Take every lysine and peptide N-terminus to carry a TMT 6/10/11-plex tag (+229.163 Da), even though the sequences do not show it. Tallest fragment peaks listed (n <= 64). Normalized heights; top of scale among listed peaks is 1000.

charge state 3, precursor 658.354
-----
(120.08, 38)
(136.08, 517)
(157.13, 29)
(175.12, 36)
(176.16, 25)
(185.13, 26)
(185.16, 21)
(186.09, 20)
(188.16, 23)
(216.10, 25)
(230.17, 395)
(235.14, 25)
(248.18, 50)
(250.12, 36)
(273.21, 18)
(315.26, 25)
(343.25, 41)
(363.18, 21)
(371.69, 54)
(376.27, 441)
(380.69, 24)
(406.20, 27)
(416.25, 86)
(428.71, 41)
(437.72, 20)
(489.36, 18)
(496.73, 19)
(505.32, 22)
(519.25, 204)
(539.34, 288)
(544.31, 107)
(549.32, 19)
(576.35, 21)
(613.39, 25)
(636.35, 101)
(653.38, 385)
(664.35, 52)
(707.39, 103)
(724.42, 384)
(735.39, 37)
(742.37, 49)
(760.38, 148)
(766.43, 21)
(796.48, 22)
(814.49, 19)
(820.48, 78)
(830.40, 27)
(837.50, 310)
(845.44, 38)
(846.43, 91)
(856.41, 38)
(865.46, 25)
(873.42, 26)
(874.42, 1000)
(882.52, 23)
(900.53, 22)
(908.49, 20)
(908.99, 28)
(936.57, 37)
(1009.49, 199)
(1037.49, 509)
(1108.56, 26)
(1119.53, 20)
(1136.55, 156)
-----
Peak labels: 376.27 = y1 +K, 539.34 = y2 +Y, 653.38 = y3 +N, 724.42 = y4 +A, 837.50 = y5 +L, 936.57 = y6 +V, 416.25 = b1 +W, 544.31 = b2 +Q, 760.38 = b4 +DT, 874.42 = b5 +N, 1037.49 = b6 +Y, 1136.55 = b7 +V, 636.35 = y3-NH3, 707.39 = y4-NH3, 820.48 = y5-NH3, 742.37 = b4-H2O, 856.41 = b5-H2O, 1119.53 = b7-NH3, 846.43 = a5, 1009.49 = a6, 1108.56 = a7, 157.13 = LA-CO internal, 185.13 = LA internal, 186.09 = AN internal, 216.10 = TN internal, 136.08 = imm(Y), 230.17 = tag ion
Peptide call: WQDTNYVLANYK
Estimated confidence: 0.99
Molecular formula: C86[13C]8H139N19[15N]2O25 | Calculated mass: 1972.0460 Da | Share of listed intensity explained: 82% | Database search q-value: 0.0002 | Source protein: RING finger protein unkempt (unk, Q86B79) | Location: 185-196 | Species: Drosophila melanogaster | Stretches of unproven order: D3-T4

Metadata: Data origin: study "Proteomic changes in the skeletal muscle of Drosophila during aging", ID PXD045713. Organism(s): Drosophila melanogaster. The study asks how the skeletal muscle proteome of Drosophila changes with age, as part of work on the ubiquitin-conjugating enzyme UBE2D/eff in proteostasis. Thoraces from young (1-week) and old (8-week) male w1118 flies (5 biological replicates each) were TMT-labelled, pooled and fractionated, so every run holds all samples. The peptides come from proteins digested with trypsin. Fragmentation: HCD; instrument: Orbitrap Fusion.